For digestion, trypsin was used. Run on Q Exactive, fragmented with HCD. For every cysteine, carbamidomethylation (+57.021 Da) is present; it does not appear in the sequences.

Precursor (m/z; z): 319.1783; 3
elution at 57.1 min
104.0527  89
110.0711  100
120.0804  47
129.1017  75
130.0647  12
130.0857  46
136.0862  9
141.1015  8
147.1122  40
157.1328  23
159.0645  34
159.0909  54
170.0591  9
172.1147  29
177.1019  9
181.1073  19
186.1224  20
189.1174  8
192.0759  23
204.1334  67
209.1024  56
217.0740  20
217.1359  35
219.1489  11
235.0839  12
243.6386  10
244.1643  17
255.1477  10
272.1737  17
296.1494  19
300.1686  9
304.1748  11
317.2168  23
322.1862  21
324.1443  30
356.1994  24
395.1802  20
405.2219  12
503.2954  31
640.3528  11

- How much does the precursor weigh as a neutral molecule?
  954.513 Da, i.e. (m/z − 1.00728) × 3.

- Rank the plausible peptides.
  MIAHWLGK
Chance of being right: 0.99

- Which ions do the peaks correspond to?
  m/z 104.0527: Imm-M
m/z 110.0711: Imm-H
m/z 129.1017: y1-H2O+
m/z 130.0857: y1-NH3+
m/z 147.1122: y1+
m/z 159.0909: Imm-W
m/z 181.1073: int(AH-CO)
m/z 186.1224: y2-H2O+
m/z 204.1334: y2+
m/z 209.1024: int(AH)
m/z 217.1359: a2+
m/z 243.6386: y4-NH3++
m/z 272.1737: int(WL-CO)
m/z 296.1494: int(HW-CO)
m/z 300.1686: int(WL)
m/z 317.2168: y3+
m/z 322.1862: int(IAH)
m/z 324.1443: int(HW)
m/z 356.1994: y6++
m/z 395.1802: int(AHW)
m/z 503.2954: y4+
m/z 640.3528: y5+

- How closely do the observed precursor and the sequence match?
  Expected m/z 319.1776; deviation +2.2 ppm.

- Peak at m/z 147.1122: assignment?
  The signal at m/z 147.1122 corresponds to y1+, namely the last residue (K), charge 1+.

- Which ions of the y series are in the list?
  y1, y2, y3, y4, y5 and y6.